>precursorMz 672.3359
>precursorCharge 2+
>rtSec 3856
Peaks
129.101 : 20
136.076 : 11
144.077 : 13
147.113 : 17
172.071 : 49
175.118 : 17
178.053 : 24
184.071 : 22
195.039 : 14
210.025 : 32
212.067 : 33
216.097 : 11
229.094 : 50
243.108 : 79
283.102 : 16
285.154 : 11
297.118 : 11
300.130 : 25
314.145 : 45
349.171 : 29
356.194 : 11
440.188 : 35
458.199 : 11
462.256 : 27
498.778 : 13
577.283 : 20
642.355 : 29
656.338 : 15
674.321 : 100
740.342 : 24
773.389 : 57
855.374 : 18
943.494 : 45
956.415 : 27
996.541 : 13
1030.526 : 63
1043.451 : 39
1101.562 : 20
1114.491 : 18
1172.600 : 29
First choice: (carb)-QAASGLVGQENAR
Posterior probability: 0.90
Chemical formula: C53H90N20O21
Theoretical neutral mass: 1342.6589 Da
Mass error: -1.3 ppm
Matched intensity: 52%
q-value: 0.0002
From protein: RuvB-like 1 (RUVBL1, Q9Y265)
Organism: Homo sapiens
Measured neutral mass: 1342.657 Da
Annotation:
ion	m/z
a1	144.077
b1	172.071
y1	175.118
int ASG	216.097
b2	243.108
int VGQ	285.154
b3-NH3	297.118
b3	314.145
b5-H2O	440.188
b5	458.199
y6	674.321
y7	773.389
y9	943.494
y10	1030.526
y11	1101.562
y12	1172.600

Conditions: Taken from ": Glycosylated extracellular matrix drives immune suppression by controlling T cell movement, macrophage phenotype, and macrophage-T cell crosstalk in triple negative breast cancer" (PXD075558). The sample analysed here came from Homo sapiens. Protease used: trypsin. Which instrument? Q Exactive.